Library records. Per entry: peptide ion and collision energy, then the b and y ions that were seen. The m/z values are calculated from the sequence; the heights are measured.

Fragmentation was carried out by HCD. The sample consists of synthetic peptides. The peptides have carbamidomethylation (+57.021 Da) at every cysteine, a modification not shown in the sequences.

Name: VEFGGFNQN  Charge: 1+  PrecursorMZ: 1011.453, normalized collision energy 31
229.118 [1000] [b2]
261.119 [741] [y2]
375.162 [580] [y3]
490.230 [432] [b5]
751.341 [284] [b7]
637.298 [271] [b6]
879.400 [210] [b8]
133.061 [198] [y1]
783.342 [173] [y7]
522.231 [136] [y4]
433.208 [123] [b4]
636.274 [111] [y6]

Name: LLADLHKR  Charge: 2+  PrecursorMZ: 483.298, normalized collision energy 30
739.421 [1000] [y6]
426.756 [390] [y7++]
370.214 [320] [y6++]
227.175 [300] [b2]
668.384 [220] [y5]
553.357 [210] [y4]
852.505 [150] [y7]
175.119 [130] [y1]
440.273 [120] [y3]
303.214 [70] [y2]
334.696 [60] [y5++]
413.239 [50] [b4]
663.382 [40] [b6]
791.477 [30] [b7]
298.213 [20] [b3]
277.182 [10] [y4++]

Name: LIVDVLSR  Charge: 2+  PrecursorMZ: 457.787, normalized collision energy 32
688.399 [1000] [y6]
589.330 [320] [y5]
474.303 [280] [y4]
227.175 [240] [b2]
801.483 [80] [y7]
375.235 [60] [y3]
175.119 [50] [y1]
262.151 [30] [y2]
441.271 [10] [b4]

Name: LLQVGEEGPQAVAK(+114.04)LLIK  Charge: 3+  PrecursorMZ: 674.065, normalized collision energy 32
799.540 [1000] [y6]
898.608 [650] [y7]
355.234 [630] [b3]
227.175 [530] [b2]
969.646 [510] [y8]
597.882 [400] [y10++]
147.113 [350] [y1]
833.480 [350] [y15++]
783.946 [340] [y14++]
728.503 [310] [y5]
626.393 [270] [y11++]
1194.757 [250] [y10]
1251.778 [250] [y11]
260.197 [230] [y2]
373.281 [200] [y3]
486.365 [200] [y4]
690.914 [110] [y12++]
826.430 [100] [b8]
449.808 [90] [y7++]
454.302 [90] [b4]
1097.704 [90] [y9]
400.274 [60] [y6++]
769.409 [60] [b7]
824.457 [60] [b15++]
897.510 [60] [y16++]
954.052 [60] [y17++]
1380.821 [60] [y12]
1566.885 [60] [y14]
640.366 [40] [b6]

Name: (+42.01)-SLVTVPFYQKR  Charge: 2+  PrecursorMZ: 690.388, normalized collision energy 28
838.457 [1000] [y6]
1038.573 [300] [y8]
342.202 [230] [b3]
443.250 [210] [b4]
419.732 [160] [y6++]
243.134 [140] [b2]
937.525 [120] [y7]
569.324 [80] [y9++]
519.790 [60] [y8++]
469.266 [50] [y7++]
175.119 [40] [y1]
1137.641 [40] [y9]
625.866 [30] [y10++]
594.336 [20] [y4]
741.404 [20] [y5]
303.214 [10] [y2]
431.272 [10] [y3]
542.318 [10] [b5]

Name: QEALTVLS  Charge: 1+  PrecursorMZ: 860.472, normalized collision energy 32
329.146 [1000] [b3]
258.108 [560] [b2]
442.230 [240] [b4]
543.277 [140] [b5]
642.346 [140] [b6]
219.134 [100] [y2]

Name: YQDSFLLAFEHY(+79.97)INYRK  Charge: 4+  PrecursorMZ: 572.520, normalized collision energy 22
710.824 [1000] [y10++]
665.984 [770] [y15+++]
767.366 [710] [y11++]
675.306 [530] [y9++]
292.129 [290] [b2]
754.341 [260] [b6]
511.913 [220] [y11+++]
641.257 [190] [b5]
474.219 [150] [y10+++]
823.908 [140] [y12++]
708.670 [130] [y16+++]
676.320 [110] [b11++]
450.539 [100] [y9+++]
601.771 [70] [y8++]
627.641 [70] [y14+++]
867.425 [70] [b7]
897.442 [70] [y13++]
598.631 [60] [y13+++]
537.250 [50] [y7++]
549.608 [50] [y12+++]
407.156 [40] [b3]
938.462 [40] [b8]
494.188 [30] [b4]